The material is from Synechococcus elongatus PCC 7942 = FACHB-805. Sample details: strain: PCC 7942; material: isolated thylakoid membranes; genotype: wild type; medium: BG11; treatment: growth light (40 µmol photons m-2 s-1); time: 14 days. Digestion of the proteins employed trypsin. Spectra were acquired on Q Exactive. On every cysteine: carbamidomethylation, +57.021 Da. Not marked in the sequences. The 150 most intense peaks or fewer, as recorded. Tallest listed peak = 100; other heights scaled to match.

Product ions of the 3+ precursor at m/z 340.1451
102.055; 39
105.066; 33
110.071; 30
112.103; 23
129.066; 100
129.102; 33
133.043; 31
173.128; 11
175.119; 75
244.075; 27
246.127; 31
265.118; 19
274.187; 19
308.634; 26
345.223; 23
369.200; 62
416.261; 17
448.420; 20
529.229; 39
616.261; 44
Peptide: ECLSCGHR [very strong]
Mods: only the fixed ones
Chemical formula: C38H63N15O14S2
Theoretical neutral mass: 1017.4120 Da
Error: +1.4 ppm
Explained intensity: 52%
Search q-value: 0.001
Source protein: Transcriptional repressor NrdR (nrdR, Q31QE2)
Protein positions: 30-37
Protein's organism: Synechococcus elongatus
Fragment matches:
102.055  a1
110.071  imm. H
133.043  imm. C(cam)
175.119  y1
265.118  y4(2+)
308.634  y5(2+)
369.200  y3
529.229  y4
616.261  y5